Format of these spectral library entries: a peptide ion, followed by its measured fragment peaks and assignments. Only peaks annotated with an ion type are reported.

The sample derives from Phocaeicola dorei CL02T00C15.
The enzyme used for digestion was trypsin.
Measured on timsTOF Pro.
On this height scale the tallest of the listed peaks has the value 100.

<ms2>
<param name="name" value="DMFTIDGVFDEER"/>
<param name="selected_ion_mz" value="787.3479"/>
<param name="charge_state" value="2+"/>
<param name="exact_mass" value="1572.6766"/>
<mass>247.0737 394.1413 477.1785 477.2328 495.1932 548.2315 590.2645 664.3127 695.2994 723.2961 778.3438 851.3888 966.4162 1079.5012</mass>
<height>25 41 63 24 57 36 43 24 96 29 22 57 100 37</height>
<annotation>"b2" "b3" "b4-H2O" "internal-FTID" "b4" "y4" "b5-H2O" "y11++" "y5" "b6" "precursor-H2O++" "y7" "y8" "y9"</annotation>
</ms2>
Chance of being right: 0.99

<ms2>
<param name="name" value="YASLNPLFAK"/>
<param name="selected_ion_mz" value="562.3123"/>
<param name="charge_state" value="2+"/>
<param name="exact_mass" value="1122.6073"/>
<mass>207.1115 235.1076 304.1300 315.1668 322.1384 325.1870 358.2122 365.2181 417.2112 429.2458 436.2561 471.7728 472.2626 521.2681 549.2657 575.3539 689.3984 802.4819 889.5125 942.5367 960.5492</mass>
<height>10 20 18 8 15 12 9 25 8 7 11 6 7 6 8 88 65 19 100 5 55</height>
<annotation>"a2" "b2" "b3-H2O" "internal-SLN" "b3" "internal-LNP" "internal-PLF" "y3" "b4-H2O" "internal-PLFA" "y8-H2O++" "y9-H2O++" "y9-NH3++" "a5" "b5" "y5" "y6" "y7" "y8" "y9-H2O" "y9"</annotation>
</ms2>
Chance of being right: 0.99

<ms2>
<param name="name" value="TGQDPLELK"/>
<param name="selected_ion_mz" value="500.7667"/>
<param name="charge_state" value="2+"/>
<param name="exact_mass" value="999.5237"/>
<mass>389.2395 421.7336 441.7330 453.2677 491.7665 599.3749 714.4023 741.3392 825.4409 899.4775</mass>
<height>22 14 13 12 13 100 60 12 16 12</height>
<annotation>"y3" "y7++" "y8-NH3++" "internal-PLEL" "precursor-H2O++" "y5" "y6" "b7" "y7-NH3" "y8"</annotation>
</ms2>
Chance of being right: 0.99